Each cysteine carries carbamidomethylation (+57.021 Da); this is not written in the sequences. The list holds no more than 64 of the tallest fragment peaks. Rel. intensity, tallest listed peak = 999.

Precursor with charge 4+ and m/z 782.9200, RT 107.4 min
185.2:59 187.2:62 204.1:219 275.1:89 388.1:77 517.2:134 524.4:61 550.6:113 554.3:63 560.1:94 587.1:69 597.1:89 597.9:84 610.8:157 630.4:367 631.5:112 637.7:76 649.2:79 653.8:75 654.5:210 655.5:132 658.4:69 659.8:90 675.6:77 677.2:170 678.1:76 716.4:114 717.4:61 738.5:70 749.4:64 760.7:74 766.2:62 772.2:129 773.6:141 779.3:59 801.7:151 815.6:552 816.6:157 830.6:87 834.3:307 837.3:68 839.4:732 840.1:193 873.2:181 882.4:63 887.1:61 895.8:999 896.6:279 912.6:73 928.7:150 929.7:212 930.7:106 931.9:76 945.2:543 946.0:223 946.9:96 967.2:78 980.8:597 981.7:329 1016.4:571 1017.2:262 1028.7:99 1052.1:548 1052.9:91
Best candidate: MNIPVFHDDQHGTAIIVAAAVLNALELAGK
Estimated probability: 0.90
Modified residues: none
Calculated monoisotopic mass: 3127.6488 Da
Matched intensity: 47%
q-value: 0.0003
Protein's organism: Methylorubrum extorquens
Stretches of unproven order: M1-I16, A20-V21, N23-A24, G29-K30
Fragment annotation:
m/z 187.2: y2-17
m/z 204.1: y2
m/z 275.1: y3
m/z 388.1: y4
m/z 517.2: y5
m/z 630.4: y6
m/z 631.5: y6 M+1
m/z 772.2: b22^3+
m/z 815.6: y8
m/z 816.6: y8 M+1
m/z 839.4: b7 or b15^2+
m/z 895.8: b16^2+
m/z 928.7: y9
m/z 945.2: b17^2+
m/z 980.8: b18^2+
m/z 1016.4: b19^2+

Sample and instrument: Taxonomy: Methylorubrum extorquens PA1. Experimental condition: strain: PA1; material: bacterial cells. The digesting enzyme was trypsin. For these measurements the instrument was Orbitrap Fusion and fragmentation was done by HCD. Fragment m/z values are accurate only to about 0.5.